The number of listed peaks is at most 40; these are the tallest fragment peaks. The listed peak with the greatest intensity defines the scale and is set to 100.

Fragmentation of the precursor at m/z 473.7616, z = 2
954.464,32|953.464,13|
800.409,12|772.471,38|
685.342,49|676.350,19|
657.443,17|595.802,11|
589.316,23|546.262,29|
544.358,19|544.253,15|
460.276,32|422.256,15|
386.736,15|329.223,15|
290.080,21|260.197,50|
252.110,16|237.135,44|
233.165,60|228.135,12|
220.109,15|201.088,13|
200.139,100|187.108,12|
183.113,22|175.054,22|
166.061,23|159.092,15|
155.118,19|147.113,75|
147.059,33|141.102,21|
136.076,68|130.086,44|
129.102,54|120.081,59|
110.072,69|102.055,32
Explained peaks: 147.113 is y1 +K, 544.358 is y5, 657.443 is y6 +L, 329.223 is y6++, 772.471 is y7 +D, 386.736 is y7++, 422.256 is y8++ +A, 175.054 is b2 +CA, 290.080 is b3 +D, 800.409 is b8, 129.102 is y1-H2O, 130.086 is y1-NH3, 200.139 is y2-H2O, 147.059 is a2
Potential peptides:
#1 CADLIRGAK | confident, 99%
Modified residues: none
Theoretical neutral mass: 945.5066 Da
Mass error: +2.2 ppm
Explained intensity: 38%
Bond coverage: 5 of 8
Source protein: Small ribosomal subunit protein uS10 (Rps20, P60867)
Location: 36-44
Species: Mus musculus
Termini: one end was not made by the enzyme
Order taken from the database: I5-A8

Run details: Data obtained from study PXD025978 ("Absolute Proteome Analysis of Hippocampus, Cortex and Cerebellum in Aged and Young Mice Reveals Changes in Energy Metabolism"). The sample was taken from Mus musculus. Experimental condition: strain: C57BL/10J; extract: SDS lysate, MED FASP LysC and trypsin digest. Enzyme: trypsin. Fragmentation by HCD; spectra measured on Q Exactive HF.